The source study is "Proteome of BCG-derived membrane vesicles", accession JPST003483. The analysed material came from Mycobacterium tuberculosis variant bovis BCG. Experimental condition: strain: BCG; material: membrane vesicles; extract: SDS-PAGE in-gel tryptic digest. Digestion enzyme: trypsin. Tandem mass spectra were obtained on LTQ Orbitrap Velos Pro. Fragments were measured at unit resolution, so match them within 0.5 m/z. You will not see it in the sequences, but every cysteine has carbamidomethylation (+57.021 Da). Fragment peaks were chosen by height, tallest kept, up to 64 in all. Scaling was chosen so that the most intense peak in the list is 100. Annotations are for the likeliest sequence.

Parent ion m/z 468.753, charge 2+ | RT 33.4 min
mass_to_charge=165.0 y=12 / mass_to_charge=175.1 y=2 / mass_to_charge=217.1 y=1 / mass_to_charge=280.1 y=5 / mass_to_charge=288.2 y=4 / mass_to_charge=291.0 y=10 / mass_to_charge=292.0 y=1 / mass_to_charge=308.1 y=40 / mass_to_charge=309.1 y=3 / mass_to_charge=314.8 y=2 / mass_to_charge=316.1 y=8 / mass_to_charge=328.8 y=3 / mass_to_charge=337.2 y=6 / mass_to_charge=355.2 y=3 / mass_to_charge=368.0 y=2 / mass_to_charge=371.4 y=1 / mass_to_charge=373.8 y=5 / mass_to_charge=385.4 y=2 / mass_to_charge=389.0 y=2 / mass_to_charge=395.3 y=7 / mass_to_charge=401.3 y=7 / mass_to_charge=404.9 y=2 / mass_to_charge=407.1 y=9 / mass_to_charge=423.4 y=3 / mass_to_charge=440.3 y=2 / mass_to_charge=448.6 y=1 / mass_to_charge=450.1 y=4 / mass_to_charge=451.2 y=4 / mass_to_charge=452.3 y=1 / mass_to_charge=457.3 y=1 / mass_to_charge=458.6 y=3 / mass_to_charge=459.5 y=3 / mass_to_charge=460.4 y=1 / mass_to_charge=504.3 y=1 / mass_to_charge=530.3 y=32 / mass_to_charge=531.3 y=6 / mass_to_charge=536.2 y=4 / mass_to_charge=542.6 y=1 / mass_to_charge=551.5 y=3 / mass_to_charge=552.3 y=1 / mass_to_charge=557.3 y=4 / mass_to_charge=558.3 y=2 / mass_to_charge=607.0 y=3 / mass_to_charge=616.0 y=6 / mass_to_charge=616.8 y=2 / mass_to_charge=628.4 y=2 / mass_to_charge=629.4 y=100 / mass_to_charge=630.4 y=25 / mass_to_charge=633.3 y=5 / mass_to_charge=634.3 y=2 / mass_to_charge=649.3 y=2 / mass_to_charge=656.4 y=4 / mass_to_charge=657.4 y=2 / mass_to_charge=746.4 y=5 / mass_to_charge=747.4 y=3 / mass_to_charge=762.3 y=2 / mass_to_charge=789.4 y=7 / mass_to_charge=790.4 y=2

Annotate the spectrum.
175.1 → y1
288.2 → y2
401.3 → y3
530.3 → y4
629.4 → y5
789.4 → y6
395.3 → y6^2+
308.1 → b2
407.1 → b3
536.2 → b4
649.3 → b5
291.0 → b2-NH3
280.1 → a2
531.3 → y4 isotope
630.4 → y5 isotope
790.4 → y6 isotope

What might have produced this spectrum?
FCVELLR [0.99]